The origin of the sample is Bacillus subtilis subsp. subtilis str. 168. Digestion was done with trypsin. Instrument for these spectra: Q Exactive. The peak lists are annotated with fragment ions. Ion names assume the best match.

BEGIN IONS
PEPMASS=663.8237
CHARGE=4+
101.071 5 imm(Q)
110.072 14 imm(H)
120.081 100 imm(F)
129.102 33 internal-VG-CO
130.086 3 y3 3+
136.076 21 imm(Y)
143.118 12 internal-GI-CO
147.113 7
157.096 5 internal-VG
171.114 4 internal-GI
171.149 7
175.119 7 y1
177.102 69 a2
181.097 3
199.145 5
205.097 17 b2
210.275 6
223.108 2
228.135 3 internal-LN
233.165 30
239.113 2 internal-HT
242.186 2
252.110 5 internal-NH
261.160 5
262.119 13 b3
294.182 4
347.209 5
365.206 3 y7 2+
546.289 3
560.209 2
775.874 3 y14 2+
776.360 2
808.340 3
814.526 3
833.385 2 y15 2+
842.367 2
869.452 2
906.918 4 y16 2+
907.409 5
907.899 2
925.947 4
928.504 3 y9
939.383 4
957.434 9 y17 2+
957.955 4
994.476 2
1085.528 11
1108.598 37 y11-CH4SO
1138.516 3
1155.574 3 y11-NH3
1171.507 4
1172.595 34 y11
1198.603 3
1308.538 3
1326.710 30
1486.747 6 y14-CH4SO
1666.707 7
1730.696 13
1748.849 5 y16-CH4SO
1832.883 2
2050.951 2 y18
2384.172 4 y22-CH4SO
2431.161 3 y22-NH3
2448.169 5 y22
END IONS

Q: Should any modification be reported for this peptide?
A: Yes. Present: oxidation on M15.

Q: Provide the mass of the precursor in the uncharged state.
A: 2651.266 Da, calculated as (m/z − 1.00728) × 4.

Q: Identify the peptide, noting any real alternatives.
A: GFGILNHTFDSYQPM(ox)QAGQVGGRR (secure)

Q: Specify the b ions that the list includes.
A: b2 and b3.

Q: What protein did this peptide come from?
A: Large ribosomal subunit assembly factor BipA (bipA, O07631), residues 463 to 486.